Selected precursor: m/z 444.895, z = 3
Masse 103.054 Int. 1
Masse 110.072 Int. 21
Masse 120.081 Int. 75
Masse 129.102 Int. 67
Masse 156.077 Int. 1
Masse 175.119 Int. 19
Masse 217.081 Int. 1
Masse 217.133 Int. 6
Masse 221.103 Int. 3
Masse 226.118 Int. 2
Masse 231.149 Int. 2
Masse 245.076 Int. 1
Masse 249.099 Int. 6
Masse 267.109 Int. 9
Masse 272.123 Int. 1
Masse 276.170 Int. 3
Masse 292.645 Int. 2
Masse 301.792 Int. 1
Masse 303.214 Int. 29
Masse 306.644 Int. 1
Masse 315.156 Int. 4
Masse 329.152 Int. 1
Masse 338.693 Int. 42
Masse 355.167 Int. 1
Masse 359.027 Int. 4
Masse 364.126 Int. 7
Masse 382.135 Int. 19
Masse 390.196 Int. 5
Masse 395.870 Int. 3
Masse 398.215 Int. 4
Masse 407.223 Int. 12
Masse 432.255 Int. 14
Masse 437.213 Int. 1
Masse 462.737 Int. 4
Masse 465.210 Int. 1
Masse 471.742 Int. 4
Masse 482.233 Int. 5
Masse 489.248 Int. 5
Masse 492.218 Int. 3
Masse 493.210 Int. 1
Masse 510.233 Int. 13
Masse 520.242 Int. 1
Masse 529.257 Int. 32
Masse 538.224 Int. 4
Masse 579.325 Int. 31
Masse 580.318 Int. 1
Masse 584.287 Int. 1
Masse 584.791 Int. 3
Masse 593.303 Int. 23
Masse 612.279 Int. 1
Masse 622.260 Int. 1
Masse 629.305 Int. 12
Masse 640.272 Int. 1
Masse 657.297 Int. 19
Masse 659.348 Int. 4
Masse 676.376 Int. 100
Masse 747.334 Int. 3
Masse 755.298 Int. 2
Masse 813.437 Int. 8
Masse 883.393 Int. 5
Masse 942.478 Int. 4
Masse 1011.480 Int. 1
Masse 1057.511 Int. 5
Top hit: FKDEHPFEKR
P(correct): 0.99
PTMs: none; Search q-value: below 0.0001; Protein: Autophagy-related protein (SMACR_02305, A0A8S8ZTG1); Residues: 5-14; Protein's organism: Sordaria macrospora; Measured neutral mass: 1331.663 Da
Ions assigned: 676.376 (y5), 120.081 (imm. F), 338.693 (y5²⁺), 529.257 (y8²⁺), 579.325 (y4), 303.214 (y2), 593.303 (y9²⁺), 110.072 (imm. H), 657.297 (b5), 175.119 (y1), 382.135 (int DEH), 432.255 (y3), 510.233 (int KDEH), 629.305 (a5), 407.223 (y6²⁺), 267.109 (int EH), 813.437 (y6), 364.126 (int DEH-H2O), 249.099 (int EH-H2O), 1057.511 (y8), 471.742 (y7²⁺), 942.478 (y7), 659.348 (y5-NH3), 398.215 (y6-H2O²⁺), 462.737 (y7-H2O²⁺), 584.791 (y9-NH3²⁺), 395.870 (y9³⁺), 276.170 (b2), 520.242 (b4), 329.152 (b5²⁺), 217.081 (int DE-CO), 245.076 (int DE), 640.272 (b5-NH3)

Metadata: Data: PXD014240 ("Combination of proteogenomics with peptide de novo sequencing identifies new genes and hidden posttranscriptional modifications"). Sample: Sordaria macrospora. Sample details: strain: R19027 (wild type); genotype: wild type; genome: PRJNA391581; material: mycelium; time: 7 days; medium: BMM liquid medium; method: trypsin digestion, pH 8. Cleaved with trypsin.